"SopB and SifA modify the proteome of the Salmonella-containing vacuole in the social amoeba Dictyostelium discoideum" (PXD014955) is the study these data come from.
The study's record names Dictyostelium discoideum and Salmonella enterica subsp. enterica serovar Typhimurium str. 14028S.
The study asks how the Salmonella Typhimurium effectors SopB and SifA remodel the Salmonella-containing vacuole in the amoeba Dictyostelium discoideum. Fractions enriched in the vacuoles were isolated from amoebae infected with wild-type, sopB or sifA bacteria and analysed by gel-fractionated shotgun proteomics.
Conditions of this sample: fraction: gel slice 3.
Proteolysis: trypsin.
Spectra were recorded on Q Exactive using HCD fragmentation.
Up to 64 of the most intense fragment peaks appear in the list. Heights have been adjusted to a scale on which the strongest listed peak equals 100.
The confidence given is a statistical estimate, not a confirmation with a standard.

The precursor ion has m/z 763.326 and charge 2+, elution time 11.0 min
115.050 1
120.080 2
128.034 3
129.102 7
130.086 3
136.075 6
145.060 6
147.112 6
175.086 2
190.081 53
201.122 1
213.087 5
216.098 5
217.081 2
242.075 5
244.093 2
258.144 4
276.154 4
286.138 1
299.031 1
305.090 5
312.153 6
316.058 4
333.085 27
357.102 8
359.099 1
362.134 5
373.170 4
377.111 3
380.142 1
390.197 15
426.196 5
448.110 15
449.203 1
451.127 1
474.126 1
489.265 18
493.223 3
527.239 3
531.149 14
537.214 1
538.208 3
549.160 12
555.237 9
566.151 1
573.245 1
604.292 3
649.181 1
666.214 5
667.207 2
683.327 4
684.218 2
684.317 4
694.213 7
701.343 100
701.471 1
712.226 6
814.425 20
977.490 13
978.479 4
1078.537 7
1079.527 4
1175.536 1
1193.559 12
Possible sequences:
#1 (cam)-DC(cam)DTYIPDVNEK - tentative, 50%
#2 D(cam)C(cam)DTYIPDVNEK - tentative, 40%
Source protein: Major vault protein beta (mvpB, P54659)
Species: Dictyostelium discoideum
Explained peaks for the first candidate:
mz,ion
129.10,y1-H2O
130.09,y1-NH3
136.08,imm Y
145.06,a1
147.11,y1
213.09,internal PD
216.10,internal NE-CO
217.08,internal DT
244.09,internal NE
258.14,y2-H2O
276.15,y2
305.09,a2
312.15,internal PDV
333.09,b2
359.10,internal C(cam)DT-H2O
362.13,internal DTY-H2O
373.17,y3-NH3
377.11,internal C(cam)DT
380.14,internal DTY
390.20,y3
426.20,internal PDVN
448.11,b3
489.27,y4
531.15,b4-H2O
549.16,b4
555.24,internal PDVNE
604.29,y5
683.33,y6-H2O
684.32,y6-NH3
694.21,b5-H2O
701.34,y6
712.23,b5
814.43,y7
977.49,y8
1078.54,y9
1193.56,y10